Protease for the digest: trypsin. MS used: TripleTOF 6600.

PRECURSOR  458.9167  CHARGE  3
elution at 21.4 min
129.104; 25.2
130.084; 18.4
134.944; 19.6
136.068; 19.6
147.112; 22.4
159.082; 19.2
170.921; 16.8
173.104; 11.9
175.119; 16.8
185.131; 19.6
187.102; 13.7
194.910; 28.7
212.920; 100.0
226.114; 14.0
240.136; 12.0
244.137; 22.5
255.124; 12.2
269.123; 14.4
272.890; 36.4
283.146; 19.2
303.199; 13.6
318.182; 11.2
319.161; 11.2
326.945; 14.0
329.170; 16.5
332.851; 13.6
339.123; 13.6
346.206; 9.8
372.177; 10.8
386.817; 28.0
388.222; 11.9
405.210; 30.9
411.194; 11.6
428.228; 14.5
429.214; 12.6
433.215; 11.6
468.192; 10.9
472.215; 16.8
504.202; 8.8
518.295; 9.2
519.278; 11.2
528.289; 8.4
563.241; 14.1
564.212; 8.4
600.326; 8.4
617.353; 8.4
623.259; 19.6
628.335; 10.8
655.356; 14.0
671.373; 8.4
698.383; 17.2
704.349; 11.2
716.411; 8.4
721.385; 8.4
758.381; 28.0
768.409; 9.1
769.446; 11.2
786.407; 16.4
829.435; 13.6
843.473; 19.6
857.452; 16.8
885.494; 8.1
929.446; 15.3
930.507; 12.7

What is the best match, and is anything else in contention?
VGDRVTASALSGNK (0.99)

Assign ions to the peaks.
129.104  a2
130.084  y1-NH3
147.112  y1
318.182  y3
405.210  y4
411.194  b4-NH3
428.228  b4
518.295  y5
628.335  b6
768.409  b8-H2O
786.407  b8
857.452  b9
930.507  y10-NH3